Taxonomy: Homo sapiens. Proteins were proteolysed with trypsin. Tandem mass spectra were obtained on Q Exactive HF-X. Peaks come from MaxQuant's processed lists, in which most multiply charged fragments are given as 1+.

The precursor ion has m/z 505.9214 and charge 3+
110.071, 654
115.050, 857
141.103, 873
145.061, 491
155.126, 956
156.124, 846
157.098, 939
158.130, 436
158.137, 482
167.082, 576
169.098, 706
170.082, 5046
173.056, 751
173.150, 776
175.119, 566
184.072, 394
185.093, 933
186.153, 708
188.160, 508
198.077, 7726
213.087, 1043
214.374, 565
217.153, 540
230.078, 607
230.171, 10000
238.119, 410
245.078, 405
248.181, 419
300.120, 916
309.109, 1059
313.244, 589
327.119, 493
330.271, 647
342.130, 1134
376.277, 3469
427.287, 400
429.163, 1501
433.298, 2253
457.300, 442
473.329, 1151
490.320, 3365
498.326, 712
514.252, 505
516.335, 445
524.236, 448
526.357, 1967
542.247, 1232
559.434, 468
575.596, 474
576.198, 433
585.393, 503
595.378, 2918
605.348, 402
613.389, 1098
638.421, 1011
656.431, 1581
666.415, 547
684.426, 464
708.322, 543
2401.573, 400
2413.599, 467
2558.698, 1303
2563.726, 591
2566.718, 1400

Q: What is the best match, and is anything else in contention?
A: SPDELPSAGGDGGK(+229.16), high, 99%

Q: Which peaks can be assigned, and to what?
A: y1 +K(+229.16) = 376.277 | y2 +G = 433.298 | y2^2 = 217.153 | y3 +G = 490.320 | y4 +D = 605.348 | b2 +SP = 185.093 | b3 +D = 300.120 | b4 +E = 429.163 | b5 +L = 542.247 | b2-18 = 167.082 | b5-18 = 524.236 | b7-18 = 708.322 | a2 = 157.098 | a5 = 514.252 | internal-GGD = 230.078 | internal-PDE = 342.130 | tag ion = 230.171

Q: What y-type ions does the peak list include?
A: y1, y2, y3 and y4.

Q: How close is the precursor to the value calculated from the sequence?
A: Theoretical m/z 505.9211; mass error +0.5 ppm.

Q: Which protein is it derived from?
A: Protein diaphanous homolog 1 (DIAPH1, O60610), residues 22 to 35.